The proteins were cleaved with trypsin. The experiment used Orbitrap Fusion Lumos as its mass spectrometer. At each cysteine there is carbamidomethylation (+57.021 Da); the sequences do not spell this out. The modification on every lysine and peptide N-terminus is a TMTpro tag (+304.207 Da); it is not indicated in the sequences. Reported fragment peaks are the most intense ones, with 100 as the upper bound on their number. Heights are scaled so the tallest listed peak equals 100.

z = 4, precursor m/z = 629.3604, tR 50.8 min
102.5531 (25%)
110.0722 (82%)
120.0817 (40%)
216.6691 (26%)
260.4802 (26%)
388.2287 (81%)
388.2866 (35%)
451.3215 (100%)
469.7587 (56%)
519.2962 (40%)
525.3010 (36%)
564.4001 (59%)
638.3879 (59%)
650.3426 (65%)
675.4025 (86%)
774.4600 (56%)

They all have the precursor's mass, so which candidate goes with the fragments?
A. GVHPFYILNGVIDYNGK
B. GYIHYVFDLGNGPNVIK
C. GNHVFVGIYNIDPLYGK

Option B: GYIHYVFDLGNGPNVIK. Matched b and y ions: 1 for A, 8 for B and 1 for C.

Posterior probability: 99%
Peak labels:
451.32 → y1
110.07 → imm H
388.23 → b4++
650.34 → b8++
638.39 → b3
564.40 → y2
469.76 → b5++
519.30 → b6++
120.08 → imm F
525.30 → b2